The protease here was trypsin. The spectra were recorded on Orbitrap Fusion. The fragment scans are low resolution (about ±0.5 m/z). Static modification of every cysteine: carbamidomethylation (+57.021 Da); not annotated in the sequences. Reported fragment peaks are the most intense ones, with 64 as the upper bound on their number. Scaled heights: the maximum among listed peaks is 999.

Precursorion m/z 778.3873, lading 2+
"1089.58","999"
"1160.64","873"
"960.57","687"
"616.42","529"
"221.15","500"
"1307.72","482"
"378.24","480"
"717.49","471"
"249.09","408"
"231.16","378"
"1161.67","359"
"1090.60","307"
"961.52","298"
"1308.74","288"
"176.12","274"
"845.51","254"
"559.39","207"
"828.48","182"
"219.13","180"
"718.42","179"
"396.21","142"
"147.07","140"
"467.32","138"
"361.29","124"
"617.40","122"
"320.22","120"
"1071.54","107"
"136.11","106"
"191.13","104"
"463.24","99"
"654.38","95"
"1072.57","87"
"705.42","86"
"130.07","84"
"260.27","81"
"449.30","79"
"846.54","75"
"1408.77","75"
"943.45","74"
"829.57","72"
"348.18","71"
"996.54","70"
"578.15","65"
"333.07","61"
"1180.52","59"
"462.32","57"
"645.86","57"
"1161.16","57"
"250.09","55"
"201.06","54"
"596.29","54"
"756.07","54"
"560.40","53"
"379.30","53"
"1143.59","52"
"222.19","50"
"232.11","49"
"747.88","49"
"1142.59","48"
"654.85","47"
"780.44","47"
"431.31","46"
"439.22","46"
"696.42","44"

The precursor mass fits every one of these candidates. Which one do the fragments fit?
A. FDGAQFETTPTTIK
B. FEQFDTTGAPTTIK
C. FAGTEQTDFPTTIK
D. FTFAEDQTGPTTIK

D.

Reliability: 0.99
Matched peaks: 147.07 [y1 +K], 260.27 [y2 +I], 361.29 [y3 +T], 462.32 [y4 +T], 559.39 [y5 +P], 616.42 [y6 +G], 717.49 [y7 +T], 845.51 [y8 +Q], 960.57 [y9 +D], 1089.58 [y10 +E], 1160.64 [y11 +A], 1307.72 [y12 +F], 654.38 [y12²⁺], 1408.77 [y13 +T], 249.09 [b2 +FT], 396.21 [b3 +F], 467.32 [b4 +A], 596.29 [b5 +E], 130.07 [y1-NH3], 828.48 [y8-NH3], 943.45 [y9-NH3], 1071.54 [y10-H2O], 1142.59 [y11-H2O], 1143.59 [y11-NH3], 231.16 [b2-H2O], 378.24 [b3-H2O], 449.30 [b4-H2O], 221.15 [a2], 439.22 [a4], 379.30 [b3-H2O 13C], 560.40 [y5 13C], 617.40 [y6 13C], 718.42 [y7 13C], 829.57 [y8-NH3 13C], 846.54 [y8 13C], 961.52 [y9 13C], 1090.60 [y10 13C], 1308.74 [y12 13C]